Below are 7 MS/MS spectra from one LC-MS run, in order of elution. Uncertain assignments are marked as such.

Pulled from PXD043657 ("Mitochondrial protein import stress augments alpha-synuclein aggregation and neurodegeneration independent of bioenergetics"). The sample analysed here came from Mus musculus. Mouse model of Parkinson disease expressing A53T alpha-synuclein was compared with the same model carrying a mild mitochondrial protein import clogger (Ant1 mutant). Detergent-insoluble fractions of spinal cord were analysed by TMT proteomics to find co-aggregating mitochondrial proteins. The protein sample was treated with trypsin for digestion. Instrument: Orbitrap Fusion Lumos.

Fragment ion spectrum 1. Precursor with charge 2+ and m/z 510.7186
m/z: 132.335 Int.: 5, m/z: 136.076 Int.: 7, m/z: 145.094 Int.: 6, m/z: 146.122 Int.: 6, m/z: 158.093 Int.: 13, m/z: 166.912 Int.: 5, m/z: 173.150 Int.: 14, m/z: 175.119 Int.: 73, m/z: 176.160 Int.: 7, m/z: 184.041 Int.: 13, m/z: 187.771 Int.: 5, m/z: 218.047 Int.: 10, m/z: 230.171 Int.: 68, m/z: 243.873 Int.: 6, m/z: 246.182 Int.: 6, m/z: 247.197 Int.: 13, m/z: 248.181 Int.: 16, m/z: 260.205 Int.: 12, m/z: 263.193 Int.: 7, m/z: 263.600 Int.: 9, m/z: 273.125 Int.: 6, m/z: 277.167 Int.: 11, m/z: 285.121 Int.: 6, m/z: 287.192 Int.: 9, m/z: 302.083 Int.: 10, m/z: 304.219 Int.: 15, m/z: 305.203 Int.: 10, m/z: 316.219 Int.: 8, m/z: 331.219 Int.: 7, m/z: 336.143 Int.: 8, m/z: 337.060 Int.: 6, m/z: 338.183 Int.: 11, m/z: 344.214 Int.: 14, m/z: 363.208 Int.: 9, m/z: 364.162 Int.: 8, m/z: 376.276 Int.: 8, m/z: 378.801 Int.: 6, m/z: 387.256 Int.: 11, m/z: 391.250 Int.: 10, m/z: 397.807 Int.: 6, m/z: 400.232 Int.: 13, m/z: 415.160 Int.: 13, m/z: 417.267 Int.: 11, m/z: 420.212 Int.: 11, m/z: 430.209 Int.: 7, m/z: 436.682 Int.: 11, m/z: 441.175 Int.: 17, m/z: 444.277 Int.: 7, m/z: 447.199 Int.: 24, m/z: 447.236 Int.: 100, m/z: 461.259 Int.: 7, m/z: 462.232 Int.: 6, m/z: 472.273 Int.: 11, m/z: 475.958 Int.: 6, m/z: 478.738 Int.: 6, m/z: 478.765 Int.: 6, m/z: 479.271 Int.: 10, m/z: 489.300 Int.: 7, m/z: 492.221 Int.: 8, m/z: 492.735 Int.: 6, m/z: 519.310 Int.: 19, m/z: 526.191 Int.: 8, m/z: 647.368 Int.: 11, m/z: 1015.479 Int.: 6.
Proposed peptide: unidentified

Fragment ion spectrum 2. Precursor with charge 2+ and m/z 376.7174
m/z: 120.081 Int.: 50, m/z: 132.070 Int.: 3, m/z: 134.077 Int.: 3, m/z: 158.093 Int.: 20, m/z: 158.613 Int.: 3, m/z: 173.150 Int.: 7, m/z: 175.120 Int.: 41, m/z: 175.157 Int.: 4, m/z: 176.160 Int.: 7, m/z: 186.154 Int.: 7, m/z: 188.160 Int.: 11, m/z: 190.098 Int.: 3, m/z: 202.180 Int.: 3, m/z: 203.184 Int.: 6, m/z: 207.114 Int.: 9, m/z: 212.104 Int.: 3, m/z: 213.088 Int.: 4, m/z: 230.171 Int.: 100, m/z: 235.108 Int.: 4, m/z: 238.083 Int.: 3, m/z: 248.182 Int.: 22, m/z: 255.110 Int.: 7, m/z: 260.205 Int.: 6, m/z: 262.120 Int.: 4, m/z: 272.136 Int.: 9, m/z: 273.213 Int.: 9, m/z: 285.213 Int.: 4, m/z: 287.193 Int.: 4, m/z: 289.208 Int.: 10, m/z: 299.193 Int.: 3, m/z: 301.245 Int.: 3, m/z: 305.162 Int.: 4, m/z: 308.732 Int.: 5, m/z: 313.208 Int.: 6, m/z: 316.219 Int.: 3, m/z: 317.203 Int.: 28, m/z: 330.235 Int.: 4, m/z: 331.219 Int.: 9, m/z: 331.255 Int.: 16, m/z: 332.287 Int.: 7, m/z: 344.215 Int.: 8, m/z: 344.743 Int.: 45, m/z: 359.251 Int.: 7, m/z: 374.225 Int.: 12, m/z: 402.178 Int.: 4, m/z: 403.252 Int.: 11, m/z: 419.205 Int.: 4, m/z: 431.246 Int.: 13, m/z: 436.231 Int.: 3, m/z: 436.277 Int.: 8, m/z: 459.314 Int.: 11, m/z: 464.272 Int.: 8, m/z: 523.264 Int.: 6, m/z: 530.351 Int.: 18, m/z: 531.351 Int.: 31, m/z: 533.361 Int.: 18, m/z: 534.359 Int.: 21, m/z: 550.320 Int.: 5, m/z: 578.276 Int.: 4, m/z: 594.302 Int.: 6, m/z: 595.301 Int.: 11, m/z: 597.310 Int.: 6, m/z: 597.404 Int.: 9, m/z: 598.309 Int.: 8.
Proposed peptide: none found

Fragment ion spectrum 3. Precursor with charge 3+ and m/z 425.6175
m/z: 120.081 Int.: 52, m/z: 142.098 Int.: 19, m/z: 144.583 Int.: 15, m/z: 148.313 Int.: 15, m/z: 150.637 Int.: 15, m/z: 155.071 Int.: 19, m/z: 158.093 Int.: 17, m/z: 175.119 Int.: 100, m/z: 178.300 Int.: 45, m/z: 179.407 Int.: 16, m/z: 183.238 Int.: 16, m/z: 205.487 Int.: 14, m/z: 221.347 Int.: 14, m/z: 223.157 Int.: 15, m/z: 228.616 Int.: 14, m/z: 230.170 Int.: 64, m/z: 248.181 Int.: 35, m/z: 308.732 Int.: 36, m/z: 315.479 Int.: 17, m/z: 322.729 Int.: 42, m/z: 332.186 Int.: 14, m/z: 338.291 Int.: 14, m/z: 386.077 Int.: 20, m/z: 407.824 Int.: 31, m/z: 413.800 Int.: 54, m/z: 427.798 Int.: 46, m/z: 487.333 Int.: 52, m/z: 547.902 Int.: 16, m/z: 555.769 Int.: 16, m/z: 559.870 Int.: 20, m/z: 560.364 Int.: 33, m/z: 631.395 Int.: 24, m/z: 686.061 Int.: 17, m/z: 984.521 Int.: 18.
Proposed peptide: no confident match

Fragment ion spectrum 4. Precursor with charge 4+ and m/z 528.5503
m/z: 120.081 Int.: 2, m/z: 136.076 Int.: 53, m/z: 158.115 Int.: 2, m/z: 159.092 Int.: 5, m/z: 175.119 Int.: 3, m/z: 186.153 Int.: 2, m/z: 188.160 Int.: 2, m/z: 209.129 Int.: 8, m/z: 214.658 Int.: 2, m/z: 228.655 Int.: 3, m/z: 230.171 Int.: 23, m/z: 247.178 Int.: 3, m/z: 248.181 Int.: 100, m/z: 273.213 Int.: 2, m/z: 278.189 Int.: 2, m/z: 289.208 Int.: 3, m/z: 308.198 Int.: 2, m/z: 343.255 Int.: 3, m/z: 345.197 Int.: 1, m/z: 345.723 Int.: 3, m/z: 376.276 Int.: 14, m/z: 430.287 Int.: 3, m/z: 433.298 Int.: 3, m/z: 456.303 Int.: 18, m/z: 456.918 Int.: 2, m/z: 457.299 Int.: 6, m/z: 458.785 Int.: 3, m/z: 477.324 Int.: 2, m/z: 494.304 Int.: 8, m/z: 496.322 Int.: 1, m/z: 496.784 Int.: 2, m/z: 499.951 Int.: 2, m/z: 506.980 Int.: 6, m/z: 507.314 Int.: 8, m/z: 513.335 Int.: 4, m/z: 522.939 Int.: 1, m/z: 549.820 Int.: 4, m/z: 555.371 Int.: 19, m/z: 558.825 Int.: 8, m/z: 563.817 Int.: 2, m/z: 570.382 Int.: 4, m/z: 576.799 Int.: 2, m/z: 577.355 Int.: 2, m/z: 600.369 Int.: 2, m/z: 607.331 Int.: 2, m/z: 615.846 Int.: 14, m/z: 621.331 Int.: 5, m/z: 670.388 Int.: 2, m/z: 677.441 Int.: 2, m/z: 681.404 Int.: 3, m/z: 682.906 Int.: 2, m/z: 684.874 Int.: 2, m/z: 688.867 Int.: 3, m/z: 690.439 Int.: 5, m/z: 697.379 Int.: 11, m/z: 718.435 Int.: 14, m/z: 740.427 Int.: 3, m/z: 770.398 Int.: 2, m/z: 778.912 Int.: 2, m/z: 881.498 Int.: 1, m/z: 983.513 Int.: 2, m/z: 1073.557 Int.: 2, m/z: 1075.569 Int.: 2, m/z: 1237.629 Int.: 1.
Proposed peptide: unknown

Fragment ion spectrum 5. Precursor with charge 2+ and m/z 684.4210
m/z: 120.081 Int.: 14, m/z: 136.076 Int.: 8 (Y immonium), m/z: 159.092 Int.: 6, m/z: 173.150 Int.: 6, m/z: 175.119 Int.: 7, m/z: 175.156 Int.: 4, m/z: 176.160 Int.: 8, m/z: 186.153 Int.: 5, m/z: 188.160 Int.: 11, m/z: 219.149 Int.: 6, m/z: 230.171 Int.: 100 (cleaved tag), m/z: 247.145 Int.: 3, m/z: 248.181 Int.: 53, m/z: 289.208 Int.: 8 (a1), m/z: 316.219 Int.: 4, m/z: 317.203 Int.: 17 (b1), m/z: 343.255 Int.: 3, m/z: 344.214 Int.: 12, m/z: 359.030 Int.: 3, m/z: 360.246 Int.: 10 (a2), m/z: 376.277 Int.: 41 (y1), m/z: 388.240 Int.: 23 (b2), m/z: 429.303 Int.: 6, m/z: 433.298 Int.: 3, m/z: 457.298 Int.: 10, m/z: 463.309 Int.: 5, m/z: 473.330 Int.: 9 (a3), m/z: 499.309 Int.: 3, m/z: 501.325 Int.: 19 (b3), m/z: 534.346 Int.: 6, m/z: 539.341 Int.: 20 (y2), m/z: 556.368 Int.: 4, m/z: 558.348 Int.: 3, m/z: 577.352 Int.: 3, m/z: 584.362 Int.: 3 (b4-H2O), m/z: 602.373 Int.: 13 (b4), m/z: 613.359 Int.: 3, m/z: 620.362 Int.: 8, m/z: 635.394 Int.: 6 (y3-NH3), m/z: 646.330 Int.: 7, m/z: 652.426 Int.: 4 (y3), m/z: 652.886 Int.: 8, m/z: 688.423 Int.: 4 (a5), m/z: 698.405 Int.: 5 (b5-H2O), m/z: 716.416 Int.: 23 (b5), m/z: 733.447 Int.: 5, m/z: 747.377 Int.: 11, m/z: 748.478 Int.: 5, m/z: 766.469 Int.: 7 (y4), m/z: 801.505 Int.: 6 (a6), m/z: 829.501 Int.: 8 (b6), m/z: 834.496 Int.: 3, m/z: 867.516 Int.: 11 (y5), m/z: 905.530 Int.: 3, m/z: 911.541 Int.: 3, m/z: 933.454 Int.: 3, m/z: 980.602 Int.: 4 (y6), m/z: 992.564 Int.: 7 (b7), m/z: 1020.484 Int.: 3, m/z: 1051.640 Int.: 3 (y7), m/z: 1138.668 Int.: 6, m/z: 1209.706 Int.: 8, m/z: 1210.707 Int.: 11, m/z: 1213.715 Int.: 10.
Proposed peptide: (tmt)-SALTNIYK(tmt), probability 0.95

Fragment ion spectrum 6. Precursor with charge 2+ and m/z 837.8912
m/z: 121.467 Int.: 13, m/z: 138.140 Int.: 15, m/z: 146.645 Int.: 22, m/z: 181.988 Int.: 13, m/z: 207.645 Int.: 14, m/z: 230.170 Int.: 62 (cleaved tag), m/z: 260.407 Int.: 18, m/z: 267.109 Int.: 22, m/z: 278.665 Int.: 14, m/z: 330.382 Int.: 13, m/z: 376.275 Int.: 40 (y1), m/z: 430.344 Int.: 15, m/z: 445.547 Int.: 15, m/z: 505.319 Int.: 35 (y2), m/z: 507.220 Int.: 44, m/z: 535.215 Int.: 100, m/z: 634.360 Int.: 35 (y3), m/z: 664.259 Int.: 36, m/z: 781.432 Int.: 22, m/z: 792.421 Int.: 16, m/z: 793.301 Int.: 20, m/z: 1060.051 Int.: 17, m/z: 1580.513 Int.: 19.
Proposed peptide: (ac)-M(ox)MFSDSRAGEEK(tmt), probability 0.35; alternatively (ac)-MM(ox)FSDSRAGEEK(tmt), probability 0.20

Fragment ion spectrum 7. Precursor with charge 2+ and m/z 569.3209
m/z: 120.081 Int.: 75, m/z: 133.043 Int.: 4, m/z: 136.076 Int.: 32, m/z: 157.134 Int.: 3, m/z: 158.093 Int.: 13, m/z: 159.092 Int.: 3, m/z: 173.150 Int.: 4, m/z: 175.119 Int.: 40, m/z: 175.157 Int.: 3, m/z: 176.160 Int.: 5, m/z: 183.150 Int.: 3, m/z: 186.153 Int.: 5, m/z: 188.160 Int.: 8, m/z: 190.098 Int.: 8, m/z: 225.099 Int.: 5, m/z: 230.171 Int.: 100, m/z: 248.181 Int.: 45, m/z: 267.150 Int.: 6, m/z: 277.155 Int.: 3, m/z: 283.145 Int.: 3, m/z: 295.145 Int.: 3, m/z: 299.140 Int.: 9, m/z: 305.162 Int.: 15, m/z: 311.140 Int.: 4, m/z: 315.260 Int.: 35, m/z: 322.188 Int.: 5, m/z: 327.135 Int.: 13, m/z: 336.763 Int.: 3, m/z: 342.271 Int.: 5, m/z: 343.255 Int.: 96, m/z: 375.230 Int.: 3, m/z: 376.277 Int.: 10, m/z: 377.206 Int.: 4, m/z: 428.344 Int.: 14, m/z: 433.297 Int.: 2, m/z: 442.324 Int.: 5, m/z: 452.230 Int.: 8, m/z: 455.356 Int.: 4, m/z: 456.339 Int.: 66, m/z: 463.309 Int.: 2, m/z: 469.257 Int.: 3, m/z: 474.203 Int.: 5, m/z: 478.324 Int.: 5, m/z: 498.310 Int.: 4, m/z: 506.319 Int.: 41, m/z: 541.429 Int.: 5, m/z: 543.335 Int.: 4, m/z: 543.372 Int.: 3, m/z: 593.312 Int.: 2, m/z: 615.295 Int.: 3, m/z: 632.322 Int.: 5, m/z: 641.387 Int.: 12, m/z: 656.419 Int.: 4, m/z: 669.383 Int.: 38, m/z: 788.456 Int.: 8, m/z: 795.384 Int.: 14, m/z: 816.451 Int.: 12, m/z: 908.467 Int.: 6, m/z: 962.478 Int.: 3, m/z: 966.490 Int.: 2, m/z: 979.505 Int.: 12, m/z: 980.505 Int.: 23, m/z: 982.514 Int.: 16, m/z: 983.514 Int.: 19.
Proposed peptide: no confident match